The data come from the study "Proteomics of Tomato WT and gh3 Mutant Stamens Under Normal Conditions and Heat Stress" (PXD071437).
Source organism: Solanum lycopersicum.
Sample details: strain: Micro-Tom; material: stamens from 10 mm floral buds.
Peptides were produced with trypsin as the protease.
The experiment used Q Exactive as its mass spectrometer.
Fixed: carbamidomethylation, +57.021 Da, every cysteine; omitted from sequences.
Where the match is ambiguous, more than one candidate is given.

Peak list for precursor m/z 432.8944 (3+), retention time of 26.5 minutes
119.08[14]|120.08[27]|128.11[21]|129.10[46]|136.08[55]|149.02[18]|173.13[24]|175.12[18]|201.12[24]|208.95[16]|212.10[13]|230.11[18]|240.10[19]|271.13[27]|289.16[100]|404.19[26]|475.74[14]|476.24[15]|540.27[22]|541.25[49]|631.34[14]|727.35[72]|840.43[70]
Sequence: VTQQLSVHDNR
How sure: confident
Modifications: none
Molecular formula: C53H89N19O19
Calculated mass: 1295.6582 Da
Error: +2.4 ppm
Explained intensity: 68%
Bond coverage: 7 of 10
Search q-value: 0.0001
Observed mass: 1295.661 Da
Annotation: y2 = 289.16, y6 = 727.35, y7 = 840.43, y4 = 541.25, y4++ = 271.13, y3 = 404.19, a2 = 173.13, b2 = 201.12, y9-NH3++ = 540.27, y1 = 175.12, TQ internal = 230.11, y8-NH3++ = 476.24, y8-H2O++ = 475.74, TQ-H2O internal = 212.10